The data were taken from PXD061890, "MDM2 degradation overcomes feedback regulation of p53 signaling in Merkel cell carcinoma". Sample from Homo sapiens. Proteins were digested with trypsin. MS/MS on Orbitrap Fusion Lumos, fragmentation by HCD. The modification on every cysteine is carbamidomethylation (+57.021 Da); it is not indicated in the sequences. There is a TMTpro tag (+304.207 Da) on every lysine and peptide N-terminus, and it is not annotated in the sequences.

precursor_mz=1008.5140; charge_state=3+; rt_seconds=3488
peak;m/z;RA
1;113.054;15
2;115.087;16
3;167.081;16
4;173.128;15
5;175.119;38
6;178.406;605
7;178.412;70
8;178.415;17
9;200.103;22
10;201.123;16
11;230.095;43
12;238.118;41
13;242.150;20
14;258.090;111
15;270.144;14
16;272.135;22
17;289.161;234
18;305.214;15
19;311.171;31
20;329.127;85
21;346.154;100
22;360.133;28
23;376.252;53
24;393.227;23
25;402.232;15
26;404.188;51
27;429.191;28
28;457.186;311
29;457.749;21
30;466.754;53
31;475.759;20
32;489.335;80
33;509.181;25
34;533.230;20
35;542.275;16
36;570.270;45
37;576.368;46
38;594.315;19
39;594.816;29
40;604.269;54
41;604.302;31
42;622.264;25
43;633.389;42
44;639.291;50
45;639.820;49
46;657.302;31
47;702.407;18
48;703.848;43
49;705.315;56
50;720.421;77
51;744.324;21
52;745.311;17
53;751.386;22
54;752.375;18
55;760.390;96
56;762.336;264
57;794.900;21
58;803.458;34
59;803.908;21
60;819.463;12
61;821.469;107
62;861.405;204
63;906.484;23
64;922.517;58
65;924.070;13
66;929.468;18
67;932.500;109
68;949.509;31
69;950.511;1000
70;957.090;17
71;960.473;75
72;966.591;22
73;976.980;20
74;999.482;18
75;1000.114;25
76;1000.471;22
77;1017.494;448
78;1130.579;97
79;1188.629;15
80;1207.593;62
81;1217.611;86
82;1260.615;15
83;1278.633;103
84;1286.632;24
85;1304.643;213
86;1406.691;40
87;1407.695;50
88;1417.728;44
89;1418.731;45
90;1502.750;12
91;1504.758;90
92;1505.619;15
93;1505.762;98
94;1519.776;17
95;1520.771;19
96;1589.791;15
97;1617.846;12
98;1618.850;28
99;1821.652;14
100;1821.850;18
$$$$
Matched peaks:
950.511  b_7
1017.494  y_10
457.186  internal PCAQ
762.336  y_7
289.161  y_2
1304.643  y_13
861.405  y_8
258.090  internal PC
932.500  b_7-H2O
821.469  b_6
1278.633  b_10
1505.762  y_15 iso1
1130.579  y_11
1504.758  y_15
1217.611  y_12
329.127  internal PCA
489.335  b_2
720.421  b_5
960.473  y_9
1207.593  b_9
922.517  a_7
705.315  y_6
604.269  y_5
376.252  b_1
404.188  y_3
1407.695  b_11 iso1
576.368  b_3
570.270  internal PCAQL
1418.731  y_14 iso1
1417.728  y_14
230.095  internal PC-CO
633.389  b_4
1406.691  b_11
175.119  y_1
803.458  b_6-H2O
657.302  internal PCAQLS
360.133  internal CAQ
1286.632  y_13-H2O
1000.471  y_10-NH3
272.135  y_2-NH3
200.103  internal AQ
744.324  y_7-H2O
242.150  internal QL
533.230  y_4
1520.771  b_12 iso1
999.482  y_10-H2O
702.407  b_5-H2O
1519.776  b_12
745.311  y_7-NH3
201.123  internal LS
1260.615  b_10-H2O
305.214  whole tag
173.128  internal LS-CO
1589.791  b_13-NH3
1617.846  y_16
1502.750  b_12-NH3
Peptide call: ALSGSTEPCAQLSISSIGVVGTAEDNR, probability 99%
Chemical formula: C119[13C]7H212N34[15N]2O47S | Theoretical neutral mass: 3022.5202 Da | Mass error: -0.0 ppm | Intensity explained: 73% | Order taken from the database: P8-C9